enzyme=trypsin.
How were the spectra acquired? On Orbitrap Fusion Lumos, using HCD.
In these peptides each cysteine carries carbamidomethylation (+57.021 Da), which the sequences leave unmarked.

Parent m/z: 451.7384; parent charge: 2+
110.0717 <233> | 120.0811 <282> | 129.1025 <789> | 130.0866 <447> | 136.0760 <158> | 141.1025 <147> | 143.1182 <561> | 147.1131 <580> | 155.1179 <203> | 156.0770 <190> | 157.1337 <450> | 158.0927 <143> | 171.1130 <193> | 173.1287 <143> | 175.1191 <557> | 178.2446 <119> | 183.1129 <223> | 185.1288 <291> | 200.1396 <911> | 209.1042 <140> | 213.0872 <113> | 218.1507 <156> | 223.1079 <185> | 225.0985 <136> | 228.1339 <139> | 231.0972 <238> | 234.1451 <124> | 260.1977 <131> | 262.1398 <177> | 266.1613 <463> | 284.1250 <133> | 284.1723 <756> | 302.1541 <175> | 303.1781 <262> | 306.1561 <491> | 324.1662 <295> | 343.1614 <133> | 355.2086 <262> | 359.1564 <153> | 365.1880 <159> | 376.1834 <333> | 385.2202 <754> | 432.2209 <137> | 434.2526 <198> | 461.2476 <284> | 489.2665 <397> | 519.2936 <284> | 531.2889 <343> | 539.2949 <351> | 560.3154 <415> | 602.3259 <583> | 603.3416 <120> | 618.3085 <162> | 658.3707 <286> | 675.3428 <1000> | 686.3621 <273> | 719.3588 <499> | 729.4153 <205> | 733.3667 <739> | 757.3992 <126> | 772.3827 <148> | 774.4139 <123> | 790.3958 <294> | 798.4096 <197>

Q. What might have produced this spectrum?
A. NIDVSQAR
How sure: 0.99
Close rivals: -

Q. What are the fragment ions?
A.
y1-17: 158.0927
y1: 175.1191
a2: 200.1396
b2: 228.1339
b3: 343.1614
y4: 461.2476
y5: 560.3154
y6: 675.3428
Apparently also in the isolation window: AVMAVEQR (2+, m/z 452.24): b2 171.1130, b3 302.1541, y2 303.1781, y3 432.2209, y4 531.2889, y5 602.3259, y6 733.3667